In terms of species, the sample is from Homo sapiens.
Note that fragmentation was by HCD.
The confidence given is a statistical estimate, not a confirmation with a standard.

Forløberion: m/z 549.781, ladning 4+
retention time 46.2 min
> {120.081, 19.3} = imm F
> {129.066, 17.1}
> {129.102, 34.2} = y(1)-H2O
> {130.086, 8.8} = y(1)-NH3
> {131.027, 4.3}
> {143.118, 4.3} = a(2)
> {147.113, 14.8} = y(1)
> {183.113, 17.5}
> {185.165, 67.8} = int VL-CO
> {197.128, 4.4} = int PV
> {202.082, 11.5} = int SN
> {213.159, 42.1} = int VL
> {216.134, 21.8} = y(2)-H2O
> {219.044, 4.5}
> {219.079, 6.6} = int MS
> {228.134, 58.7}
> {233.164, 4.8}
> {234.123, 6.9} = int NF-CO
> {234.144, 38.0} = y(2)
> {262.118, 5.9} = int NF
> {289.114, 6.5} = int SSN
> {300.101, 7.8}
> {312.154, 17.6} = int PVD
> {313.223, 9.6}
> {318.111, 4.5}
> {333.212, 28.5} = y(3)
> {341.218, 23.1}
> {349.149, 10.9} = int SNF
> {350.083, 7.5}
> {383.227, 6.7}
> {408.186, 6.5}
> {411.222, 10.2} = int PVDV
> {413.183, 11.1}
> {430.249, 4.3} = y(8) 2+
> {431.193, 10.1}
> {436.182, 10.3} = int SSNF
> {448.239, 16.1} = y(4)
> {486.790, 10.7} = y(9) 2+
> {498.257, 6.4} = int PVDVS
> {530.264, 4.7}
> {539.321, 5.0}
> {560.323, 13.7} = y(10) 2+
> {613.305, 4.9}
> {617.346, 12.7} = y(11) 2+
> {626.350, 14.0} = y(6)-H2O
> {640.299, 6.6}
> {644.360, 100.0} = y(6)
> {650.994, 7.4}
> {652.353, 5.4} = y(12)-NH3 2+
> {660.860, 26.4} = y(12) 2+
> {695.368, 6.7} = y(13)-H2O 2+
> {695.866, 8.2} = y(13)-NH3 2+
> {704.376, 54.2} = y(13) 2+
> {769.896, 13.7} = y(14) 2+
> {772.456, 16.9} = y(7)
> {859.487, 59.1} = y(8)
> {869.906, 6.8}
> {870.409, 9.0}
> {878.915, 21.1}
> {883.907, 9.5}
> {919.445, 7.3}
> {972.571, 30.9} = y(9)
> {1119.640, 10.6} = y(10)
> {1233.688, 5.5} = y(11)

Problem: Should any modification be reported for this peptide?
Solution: Yes, list carbamidomethylation on C5.

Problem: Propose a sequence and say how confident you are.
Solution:
1) AVLVC[Carbamidomethyl]DMSSNFLSKPVDVSK: 99%

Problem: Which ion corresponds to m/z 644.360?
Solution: The m/z 644.360 peak is y(6), meaning the last 6 residues (PVDVSK), charge 1+.